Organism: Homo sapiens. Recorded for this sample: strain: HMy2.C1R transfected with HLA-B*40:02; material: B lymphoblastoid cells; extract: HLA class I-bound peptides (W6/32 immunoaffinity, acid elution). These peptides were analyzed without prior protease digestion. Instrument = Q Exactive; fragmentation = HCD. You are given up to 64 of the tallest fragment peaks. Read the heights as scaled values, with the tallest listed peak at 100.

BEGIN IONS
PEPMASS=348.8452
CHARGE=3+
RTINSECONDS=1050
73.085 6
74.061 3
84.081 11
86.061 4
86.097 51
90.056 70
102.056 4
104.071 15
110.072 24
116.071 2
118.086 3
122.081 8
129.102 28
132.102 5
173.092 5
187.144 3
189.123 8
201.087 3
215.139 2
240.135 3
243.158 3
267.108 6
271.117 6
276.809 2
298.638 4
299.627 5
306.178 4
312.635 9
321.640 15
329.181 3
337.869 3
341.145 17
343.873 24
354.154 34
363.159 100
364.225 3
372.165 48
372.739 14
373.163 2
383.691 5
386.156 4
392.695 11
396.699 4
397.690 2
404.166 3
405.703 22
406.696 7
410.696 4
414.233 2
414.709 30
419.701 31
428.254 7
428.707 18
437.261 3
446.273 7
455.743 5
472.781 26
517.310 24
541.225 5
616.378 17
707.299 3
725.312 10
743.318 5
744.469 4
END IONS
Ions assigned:
90.06 y_1
189.12 y_2
267.11 b_2
404.17 b_3
541.23 b_4
271.12 b_4++
321.64 b_5++
743.32 b_6
372.17 b_6++
428.71 b_7++
386.16 b_3-H2O
312.64 b_5-H2O++
725.31 b_6-H2O
363.16 b_6-H2O++
419.70 b_7-H2O++
187.14 internal-TI-CO
215.14 internal-TI
74.06 immonium T
86.10 immonium L/I
102.06 immonium E
110.07 immonium H
Hits:
1) HEHHTTIVA (secure, 99%)
Formula: C45H69N15O14
Calculated monoisotopic mass: 1043.5148 Da
Mass error: -1.0 ppm
Cleavages seen: 7 of 8
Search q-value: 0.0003
Taxon: Homo sapiens
Residues whose order the peaks leave open: H1-E2